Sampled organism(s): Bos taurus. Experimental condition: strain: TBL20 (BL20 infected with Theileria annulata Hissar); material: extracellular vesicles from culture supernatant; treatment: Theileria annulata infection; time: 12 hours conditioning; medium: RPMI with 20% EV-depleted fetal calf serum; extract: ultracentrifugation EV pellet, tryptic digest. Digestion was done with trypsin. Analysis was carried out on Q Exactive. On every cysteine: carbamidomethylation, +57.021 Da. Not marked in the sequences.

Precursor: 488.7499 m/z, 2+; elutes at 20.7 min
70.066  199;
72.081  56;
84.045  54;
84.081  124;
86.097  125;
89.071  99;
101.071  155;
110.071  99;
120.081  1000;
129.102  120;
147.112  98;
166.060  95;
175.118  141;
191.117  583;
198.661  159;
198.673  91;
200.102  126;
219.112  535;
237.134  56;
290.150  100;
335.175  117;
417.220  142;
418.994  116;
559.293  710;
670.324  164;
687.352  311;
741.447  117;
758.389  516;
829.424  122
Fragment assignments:
  84.045 imm Q-NH3
  101.071 imm Q
  120.081 imm F
  175.118 y(1)
  191.117 a(2)
  200.102 int AQ
  219.112 b(2)
  290.150 b(3)
  417.220 y(3)
  559.293 y(5)
  670.324 y(6)-NH3
  687.352 y(6)
  758.389 y(7)
  829.424 y(8)
Candidates:
  FAAQAANQR, probability 0.99
Chemical formula: C41H65N15O13
Precursor mass error: -3.5 ppm
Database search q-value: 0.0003
Source protein: Copine-1 (CPNE1, Q08DB4)
Location: 401-409
Organism: Bos taurus
Precursor neutral mass: 975.485 Da
Order not shown by the fragments: N7-Q8